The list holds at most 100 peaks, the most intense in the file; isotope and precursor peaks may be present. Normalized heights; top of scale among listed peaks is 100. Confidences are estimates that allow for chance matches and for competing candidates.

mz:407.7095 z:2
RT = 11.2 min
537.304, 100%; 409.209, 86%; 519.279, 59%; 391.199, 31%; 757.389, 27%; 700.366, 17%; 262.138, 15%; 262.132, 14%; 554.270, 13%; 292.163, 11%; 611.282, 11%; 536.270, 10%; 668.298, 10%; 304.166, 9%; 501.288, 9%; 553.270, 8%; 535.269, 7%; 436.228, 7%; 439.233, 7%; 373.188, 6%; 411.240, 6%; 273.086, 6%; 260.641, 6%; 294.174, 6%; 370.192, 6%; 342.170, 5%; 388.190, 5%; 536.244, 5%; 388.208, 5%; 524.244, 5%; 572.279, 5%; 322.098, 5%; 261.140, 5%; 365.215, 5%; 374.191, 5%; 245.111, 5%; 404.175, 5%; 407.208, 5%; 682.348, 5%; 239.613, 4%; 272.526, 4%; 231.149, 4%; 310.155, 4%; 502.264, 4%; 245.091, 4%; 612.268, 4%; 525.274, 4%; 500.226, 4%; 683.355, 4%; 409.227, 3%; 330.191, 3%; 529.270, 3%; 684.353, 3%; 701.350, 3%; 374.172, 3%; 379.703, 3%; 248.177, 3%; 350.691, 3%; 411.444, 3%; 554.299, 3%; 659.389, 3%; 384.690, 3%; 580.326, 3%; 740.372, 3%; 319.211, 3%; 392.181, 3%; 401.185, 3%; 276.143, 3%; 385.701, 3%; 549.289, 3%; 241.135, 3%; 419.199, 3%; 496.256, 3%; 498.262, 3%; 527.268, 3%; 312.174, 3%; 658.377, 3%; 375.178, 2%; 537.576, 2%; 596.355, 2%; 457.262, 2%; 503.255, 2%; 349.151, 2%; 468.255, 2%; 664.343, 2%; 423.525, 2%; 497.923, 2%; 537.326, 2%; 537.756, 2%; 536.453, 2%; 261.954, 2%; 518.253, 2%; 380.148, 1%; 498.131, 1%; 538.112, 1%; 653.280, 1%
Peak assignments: y2-17 at 245.11, y4-17(2+) at 260.64, y2 at 262.14, int. YK at 292.16, y5-17(2+) at 342.17, y5(2+) at 350.69, y6-18(2+) at 370.19, y3-18 at 391.20, y3-17 at 392.18, int. YKF at 439.23, int. GYKF at 496.26, b5-18 at 535.27, b5-17 at 536.24, y4 at 537.30, b5 at 553.27, b6 at 668.30, y5-18 at 682.35, y5-18+i at 683.36, y5 at 700.37, y6-17 at 740.37, y6 at 757.39
Plausible peptides:
#1 GGYKFDK	probable, 95%
Modified residues: none
Elemental formula: C38H55N9O11
Monoisotopic mass: 813.4021 Da
Precursor error: +2.9 ppm
Share of listed intensity explained: 39%
Bonds covered: 5 of 6
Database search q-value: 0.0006
Species: Brucella abortus

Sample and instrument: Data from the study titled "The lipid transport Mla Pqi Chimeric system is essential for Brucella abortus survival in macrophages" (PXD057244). Species of origin: Brucella abortus. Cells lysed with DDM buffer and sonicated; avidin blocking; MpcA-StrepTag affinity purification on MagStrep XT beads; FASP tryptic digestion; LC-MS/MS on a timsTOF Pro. Recorded for this sample: material: cell lysate; extract: Strep-tag affinity pull-down of MpcA (MagStrep XT beads). Digest: trypsin. The data come from timsTOF Pro.